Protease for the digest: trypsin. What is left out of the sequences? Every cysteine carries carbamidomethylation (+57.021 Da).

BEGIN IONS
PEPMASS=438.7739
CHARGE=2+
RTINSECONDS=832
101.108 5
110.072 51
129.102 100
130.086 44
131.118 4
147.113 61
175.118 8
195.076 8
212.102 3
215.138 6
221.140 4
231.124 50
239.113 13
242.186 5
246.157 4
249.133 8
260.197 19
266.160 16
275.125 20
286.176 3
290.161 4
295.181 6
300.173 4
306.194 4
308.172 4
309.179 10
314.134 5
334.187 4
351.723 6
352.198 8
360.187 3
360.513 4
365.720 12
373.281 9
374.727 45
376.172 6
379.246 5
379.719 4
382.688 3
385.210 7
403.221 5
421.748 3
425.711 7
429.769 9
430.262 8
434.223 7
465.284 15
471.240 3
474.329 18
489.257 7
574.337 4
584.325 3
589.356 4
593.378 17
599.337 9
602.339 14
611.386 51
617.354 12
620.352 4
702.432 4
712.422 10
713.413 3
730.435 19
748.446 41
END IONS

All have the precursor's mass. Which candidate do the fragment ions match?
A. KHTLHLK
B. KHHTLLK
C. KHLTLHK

The peptide is KHHTLLK (B). Matches among the b and y ions: 11 for A, 14 for B and 10 for C.

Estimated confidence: 99%
Assigned peaks:
- y1-H2O, 129.102
- y1, 147.113
- y5, 611.386
- H immonium, 110.072
- y6^2+, 374.727
- y1-NH3, 130.086
- y6, 748.446
- internal HH, 275.125
- y2, 260.197
- b6, 730.435
- y4, 474.329
- y5-H2O, 593.378
- b2, 266.160
- internal HTLL, 465.284
- internal HT, 239.113
- b5, 617.354
- b6^2+, 365.720
- b6-H2O, 712.422
- b5^2+, 309.179
- y3, 373.281
- b5-H2O, 599.337
- parent-H2O^2+, 429.769
- b2-NH3, 249.133
- parent-NH3^2+, 430.262
- internal HTL, 352.198
- b3-H2O, 385.210
- internal HHTL, 489.257
- internal HHT, 376.172
- internal TL, 215.138
- y2-H2O, 242.186
- b3, 403.221
- a1, 101.108
- y5^2+, 306.194
- internal HTL-H2O, 334.187
- a5, 589.356
- b5-H2O^2+, 300.173
- b6-NH3, 713.413